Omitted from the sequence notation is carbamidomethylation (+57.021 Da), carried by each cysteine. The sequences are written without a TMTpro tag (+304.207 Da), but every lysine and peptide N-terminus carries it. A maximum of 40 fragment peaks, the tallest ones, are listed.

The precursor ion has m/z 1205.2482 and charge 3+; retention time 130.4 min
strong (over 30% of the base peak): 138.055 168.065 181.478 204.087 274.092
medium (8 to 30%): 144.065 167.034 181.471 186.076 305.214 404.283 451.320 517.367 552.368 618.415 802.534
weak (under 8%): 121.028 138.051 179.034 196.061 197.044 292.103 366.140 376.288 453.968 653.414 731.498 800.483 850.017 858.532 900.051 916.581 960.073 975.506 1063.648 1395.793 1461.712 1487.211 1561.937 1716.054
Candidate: VLTLANFTTK plus an N-glycan near 1898 Da; its composition is open
ID confidence: 90%
Observed mass: 3612.723 Da
Peak assignments:
ion	m/z
HexNAc fragment	138.055
HexNAc fragment	144.065
HexNAc-2H2O	168.065
HexNAc-H2O	186.076
HexNAc	204.087
NeuAc-H2O	274.092
NeuAc	292.103
tag ion	305.214
HexHexNAc	366.140
a1	376.288
b1	404.283
y1	451.320
b2	517.367
y2	552.368
b3	618.415
y3	653.414
b4	731.498
y4	800.483
b5	802.534
Y0++	858.532
b6	916.581
Y1++	960.073
b7	1063.648
Y0	1716.054

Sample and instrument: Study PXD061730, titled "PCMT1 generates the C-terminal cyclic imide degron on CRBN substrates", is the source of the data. The study's record names Homo sapiens and Mus musculus. The study tests whether the enzyme PCMT1 forms the C-terminal cyclic imide degron recognised by cereblon (CRBN), and how PCMT1 and CRBN regulate substrates such as GLUL and PPA1. The deposited runs are high-pH fractions of one TMT-multiplexed proteome of hippocampus from wild-type and Crbn knockout mice, with 4 mice per genotype. Sample details: run type: fraction series; material: hippocampus; tmt channels: wild type and Crbn knockout mice (4 each); fraction: 4. Proteins were proteolysed with trypsin. The mass spectrometer used was Orbitrap Eclipse, with HCD as the fragmentation method.